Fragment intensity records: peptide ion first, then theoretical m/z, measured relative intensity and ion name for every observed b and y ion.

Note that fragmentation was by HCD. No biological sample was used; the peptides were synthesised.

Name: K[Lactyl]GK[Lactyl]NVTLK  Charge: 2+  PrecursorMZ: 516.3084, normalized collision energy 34
{147.113, 0.83} [y1]
{258.145, 0.31} [b2]
{260.197, 0.37} [y2]
{361.245, 0.38} [y3]
{386.714, 0.13} [b6++]
{443.256, 0.06} [b7++]
{458.261, 0.42} [b3]
{460.313, 0.10} [y4]
{572.304, 0.31} [b4]
{574.356, 0.31} [y5]
{671.372, 0.16} [b5]
{772.420, 0.06} [b6]
{774.472, 0.35} [y6]
{831.493, 1.00} [y7]

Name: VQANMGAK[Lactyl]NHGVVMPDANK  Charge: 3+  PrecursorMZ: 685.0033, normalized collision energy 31
{147.113, 0.24} [y1]
{228.134, 1.00} [b2]
{261.156, 0.28} [y2]
{272.640, 0.01} [y5++]
{299.171, 0.17} [b3]
{332.193, 0.30} [y3]
{413.214, 0.05} [b4]
{447.220, 0.10} [y4]
{534.269, 0.07} [y10++]
{544.273, 0.78} [y5]
{591.290, 0.06} [y11++]
{675.313, 0.40} [y6]
{691.348, 0.09} [y12++]
{726.867, 0.10} [y13++]
{755.369, 0.46} [b14++]
{755.378, 0.46} [y14++]
{774.381, 0.19} [y7]
{820.898, 0.21} [y15++]
{861.409, 0.02} [b16++]
{873.450, 0.04} [y8]
{877.919, 0.21} [y16++]
{913.438, 0.47} [y17++]
{930.471, 0.21} [y9]
{977.467, 0.01} [y18++]
{986.472, 0.02} [b9]
{1067.530, 0.06} [y10]
{1123.531, 0.01} [b10]
{1181.573, 0.06} [y11]
{1279.621, 0.01} [b12]
{1381.689, 0.02} [y12]
{1452.726, 0.01} [y13]
{1509.730, 0.01} [b14]
{1509.748, 0.01} [y14]

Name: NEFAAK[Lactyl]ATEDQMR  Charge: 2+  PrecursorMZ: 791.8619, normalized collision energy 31
{175.119, 1.00} [y1]
{244.093, 0.86} [b2]
{306.159, 0.06} [y2]
{391.161, 0.72} [b3]
{434.218, 0.19} [y3]
{462.198, 0.38} [b4]
{533.235, 0.10} [b5]
{561.266, 0.04} [y9++]
{575.257, 0.01} [b10++]
{639.286, 0.01} [b11++]
{678.288, 0.17} [y5]
{779.335, 0.03} [y6]
{804.389, 0.03} [b7]
{850.372, 0.33} [y7]
{905.436, 0.02} [b8]
{1050.488, 0.15} [y8]
{1121.526, 0.14} [y9]
{1149.506, 0.01} [b10]
{1192.563, 0.01} [y10]
{1277.564, 0.02} [b11]
{1339.631, 0.06} [y11]

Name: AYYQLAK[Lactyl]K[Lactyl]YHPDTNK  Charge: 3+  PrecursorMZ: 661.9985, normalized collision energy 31
{131.081, 0.14} [y2++]
{147.113, 0.61} [y1]
{235.108, 0.85} [b2]
{261.156, 0.52} [y2]
{356.175, 0.10} [y6++]
{362.203, 0.16} [y3]
{398.171, 0.19} [b3]
{526.230, 0.05} [b4]
{537.764, 0.05} [y8++]
{574.283, 1.00} [y5]
{637.822, 0.34} [y9++]
{673.341, 0.73} [y10++]
{711.342, 0.36} [y6]
{729.883, 0.61} [y11++]
{754.383, 0.02} [b11++]
{793.912, 0.38} [y12++]
{862.420, 0.01} [b13++]
{874.405, 0.24} [y7]
{910.467, 0.07} [b7]
{919.441, 0.02} [b14++]
{1074.521, 0.26} [y8]
{1110.583, 0.03} [b8]
{1274.638, 0.10} [y9]
{1345.675, 0.14} [y10]
{1458.759, 0.07} [y11]

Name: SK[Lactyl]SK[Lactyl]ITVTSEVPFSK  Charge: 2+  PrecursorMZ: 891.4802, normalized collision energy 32
{147.113, 0.06} [y1]
{234.145, 0.15} [y2]
{288.155, 0.65} [b2]
{375.187, 0.21} [b3]
{381.213, 0.05} [y3]
{478.266, 1.00} [y4]
{575.304, 0.13} [b4]
{577.334, 0.12} [y5]
{604.332, 0.01} [y11++]
{688.388, 0.09} [b5]
{701.377, 0.01} [b12++]
{706.377, 0.03} [y6]
{789.435, 0.03} [b6]
{793.409, 0.11} [y7]
{847.964, 0.01} [y14++]
{888.504, 0.02} [b7]
{894.457, 0.24} [y8]
{989.551, 0.01} [b8]
{993.525, 0.12} [y9]
{1076.583, 0.01} [b9]
{1094.573, 0.38} [y10]
{1205.626, 0.01} [b10]
{1207.657, 0.19} [y11]
{1304.694, 0.01} [b11]
{1407.773, 0.04} [y12]
{1494.805, 0.13} [y13]

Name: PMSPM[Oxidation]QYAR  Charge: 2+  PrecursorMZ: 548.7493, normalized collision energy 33
{175.119, 0.56} [y1]
{229.101, 0.77} [b2]
{246.156, 0.06} [y2]
{316.133, 0.50} [b3]
{391.187, 0.42} [y6++]
{409.219, 0.28} [y3]
{434.703, 0.13} [y7++]
{537.278, 0.23} [y4]
{684.313, 0.16} [y5]
{781.366, 0.74} [y6]
{868.398, 1.00} [y7]
{999.439, 0.46} [y8]

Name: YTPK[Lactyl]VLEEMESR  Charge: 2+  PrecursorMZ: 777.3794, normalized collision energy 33
{175.119, 0.13} [y1]
{262.151, 0.16} [y2]
{265.118, 0.09} [b2]
{391.194, 0.04} [y3]
{522.234, 0.11} [y4]
{562.287, 0.02} [b4]
{596.798, 0.05} [y9++]
{645.324, 0.84} [y10++]
{651.277, 0.20} [y5]
{695.848, 0.02} [y11++]
{780.319, 0.35} [y6]
{893.403, 0.85} [y7]
{992.472, 1.00} [y8]
{1192.588, 0.28} [y9]
{1289.641, 0.73} [y10]

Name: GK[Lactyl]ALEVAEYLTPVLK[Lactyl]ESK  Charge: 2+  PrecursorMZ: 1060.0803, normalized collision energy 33
{147.113, 0.17} [y1]
{234.145, 0.10} [y2]
{258.145, 0.54} [b2]
{329.182, 0.99} [b3]
{363.187, 0.09} [y3]
{442.266, 0.15} [b4]
{563.304, 0.36} [y4]
{571.309, 0.19} [b5]
{670.377, 0.08} [b6]
{676.388, 0.28} [y5]
{741.414, 0.06} [b7]
{870.457, 0.06} [b8]
{872.509, 1.00} [y7]
{973.556, 0.55} [y8]
{1086.641, 0.26} [y9]
{1249.704, 0.24} [y10]
{1378.746, 0.25} [y11]
{1449.784, 0.48} [y12]
{1548.852, 0.20} [y13]
{1677.895, 0.07} [y14]